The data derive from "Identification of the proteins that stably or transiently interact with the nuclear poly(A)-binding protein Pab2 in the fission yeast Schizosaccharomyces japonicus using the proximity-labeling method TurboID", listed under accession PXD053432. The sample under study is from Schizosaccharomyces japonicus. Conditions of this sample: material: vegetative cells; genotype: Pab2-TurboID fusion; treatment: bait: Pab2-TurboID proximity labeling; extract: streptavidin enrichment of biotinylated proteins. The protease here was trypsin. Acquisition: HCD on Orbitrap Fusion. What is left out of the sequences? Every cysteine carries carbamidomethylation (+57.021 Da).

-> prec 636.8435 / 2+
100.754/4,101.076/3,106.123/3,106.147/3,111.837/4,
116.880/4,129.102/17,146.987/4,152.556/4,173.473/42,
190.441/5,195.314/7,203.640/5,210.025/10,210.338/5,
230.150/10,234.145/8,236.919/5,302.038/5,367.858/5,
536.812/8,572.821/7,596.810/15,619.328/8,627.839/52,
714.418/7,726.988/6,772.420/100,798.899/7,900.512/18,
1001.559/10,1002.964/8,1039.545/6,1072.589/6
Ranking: {"EAATKPVAEAASK": 0.90}
Formula: C54H93N15O20 | Calculated monoisotopic mass: 1271.6721 Da | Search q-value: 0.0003 | Protein match: Eukaryotic peptide chain release factor GTP-binding subunit (sup35, B6JYN0) | Organism: Schizosaccharomyces japonicus | Observed mass: 1271.672 Da
Annotated peaks: y1-H2O = 129.10 | int(TK) = 230.15 | y2 = 234.15 | y11^2+ = 536.81 | parent-H2O^2+ = 627.84 | y8 = 772.42 | y9 = 900.51 | y10 = 1001.56 | b11 = 1039.55 | y11 = 1072.59